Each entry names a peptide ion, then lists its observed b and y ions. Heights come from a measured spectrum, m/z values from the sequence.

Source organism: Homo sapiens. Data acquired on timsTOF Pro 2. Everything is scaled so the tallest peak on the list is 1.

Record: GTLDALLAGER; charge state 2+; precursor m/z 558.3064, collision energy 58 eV
  175.119:0.75 <y1>
  272.160:1.00 <b3>
  304.162:0.43 <y2>
  361.183:0.59 <y3>
  432.220:0.77 <y4>
  458.225:0.43 <b5>
  545.304:0.74 <y5>
  571.309:0.27 <b6>
  957.536:0.33 <y9>

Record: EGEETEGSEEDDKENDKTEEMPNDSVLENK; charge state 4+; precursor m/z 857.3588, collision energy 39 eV
  147.113:1.00 <y1>
  187.071:0.91 <b2>
  390.198:0.59 <y3>
  503.282:0.48 <y4>
  602.351:0.59 <y5>
  689.383:0.43 <y6>
  718.271:0.33 <b13 2+>
  732.268:0.16 <b7>
  804.410:0.20 <y7>
  918.453:0.07 <y8>
  961.375:0.31 <b17 2+>
  1015.505:0.59 <y9>
  1076.420:0.25 <b19 2+>
  1146.546:0.21 <y10>
  1275.589:0.33 <y11>
  1404.631:0.57 <y12>
  1435.534:0.32 <b13>
  1505.679:0.11 <y13>

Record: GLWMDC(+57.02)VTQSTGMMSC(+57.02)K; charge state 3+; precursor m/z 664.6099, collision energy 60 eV
  263.112:0.38 <y4 2+>
  307.143:0.46 <y2>
  357.143:0.19 <y6 2+>
  357.192:0.52 <b3>
  394.175:0.77 <y3>
  488.233:0.19 <b4>
  515.212:0.11 <y9 2+>
  525.216:0.23 <y4>
  603.260:0.05 <b5>
  615.270:0.24 <y11 2+>
  656.256:0.33 <y5>
  695.285:0.20 <y12 2+>
  713.278:1.00 <y6>
  763.290:0.27 <b6>
  814.326:0.58 <y7>
  862.359:0.23 <b7>
  901.358:0.77 <y8>
  911.358:0.08 <y15 2+>
  963.406:0.19 <b8>
  1029.416:0.30 <y9>
  1130.464:0.18 <y10>
  1229.532:0.15 <y11>
  1635.630:0.27 <y14>

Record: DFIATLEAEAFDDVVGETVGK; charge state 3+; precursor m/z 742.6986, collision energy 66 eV
  263.103:0.76 <b2>
  376.187:0.39 <b3>
  404.250:0.33 <y4>
  548.271:0.71 <b5>
  590.314:0.68 <y6>
  661.356:0.59 <b6>
  689.383:1.00 <y7>
  903.478:0.47 <y9>
  1018.505:0.56 <y10>
  1165.573:0.51 <y11>
  1236.611:0.45 <y12>

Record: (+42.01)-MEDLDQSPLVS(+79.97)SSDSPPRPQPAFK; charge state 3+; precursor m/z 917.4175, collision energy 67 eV
  174.058:0.28 <b1>
  294.181:0.34 <y2>
  303.101:0.58 <b2>
  365.218:0.19 <y3>
  418.128:1.00 <b3>
  462.271:0.82 <y4>
  519.298:0.32 <y9 2+>
  531.212:0.26 <b4>
  562.814:0.18 <y10 2+>
  590.330:0.18 <y5>
  646.239:0.16 <b5>
  687.382:0.35 <y6>
  707.360:0.17 <y13 2+>
  774.297:0.17 <b6>
  790.859:0.12 <y14 2+>
  840.393:0.18 <y15 2+>
  843.484:0.14 <y7>
  861.329:0.47 <b7>
  896.935:0.21 <y16 2+>
  940.536:0.17 <y8>
  945.461:0.64 <y17 2+>
  958.382:0.14 <b8>
  988.977:0.46 <y18 2+>
  1032.435:0.28 <b18 2+>
  1037.589:0.67 <y9>
  1053.007:0.21 <y19 2+>
  1071.466:0.11 <b9>
  1110.520:0.20 <y20 2+>
  1124.621:0.11 <y10>
  1167.062:0.20 <y21 2+>
  1170.535:0.06 <b10>
  1224.576:0.12 <y22 2+>
  1239.648:0.16 <y11>
  1289.097:0.19 <y23 2+>
  1326.680:0.13 <y12>
  1413.712:0.13 <y13>
  1580.710:0.10 <y14>
  1679.779:0.10 <y15>
  1792.863:0.06 <y16>
  1889.916:0.05 <y17>

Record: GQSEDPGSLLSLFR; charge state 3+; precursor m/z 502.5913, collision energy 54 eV
  175.119:0.52 <y1>
  186.087:0.29 <b2>
  322.187:0.31 <y2>
  435.271:0.40 <y3>
  517.189:0.26 <b5>
  522.303:1.00 <y4>
  635.388:0.30 <y5>
  671.263:0.82 <b7>
  748.472:0.28 <y6>
  758.295:0.35 <b8>
  835.504:0.16 <y7>
  892.525:0.28 <y8>
  989.578:0.18 <y9>

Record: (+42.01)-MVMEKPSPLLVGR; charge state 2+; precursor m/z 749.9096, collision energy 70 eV
  174.058:0.05 <b1>
  175.119:0.05 <y1>
  232.140:0.06 <y2>
  273.127:0.16 <b2>
  331.209:0.06 <y3>
  404.167:0.04 <b3>
  444.293:0.01 <y4>
  533.210:0.01 <b4>
  557.377:0.01 <y5>
  654.430:0.11 <y6>
  661.305:0.02 <b5>
  741.462:0.09 <y7>
  758.358:0.01 <b6>
  838.515:1.00 <y8>
  966.609:0.30 <y9>
  1055.526:0.03 <b9>
  1095.652:0.11 <y10>
  1168.610:0.02 <b10>
  1226.693:0.07 <y11>
  1267.679:0.02 <b11>
  1325.761:0.01 <y12>

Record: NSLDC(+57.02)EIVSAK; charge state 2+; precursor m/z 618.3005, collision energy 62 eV
  202.082:0.11 <b2>
  218.150:0.43 <y2>
  305.182:1.00 <y3>
  315.166:0.22 <b3>
  404.250:0.72 <y4>
  430.193:0.07 <b4>
  517.334:0.30 <y5>
  590.224:0.09 <b5>
  646.377:0.43 <y6>
  719.266:0.10 <b6>
  806.408:0.29 <y7>
  921.435:0.38 <y8>
  931.419:0.12 <b8>
  1034.519:0.17 <y9>
  1121.551:0.04 <y10>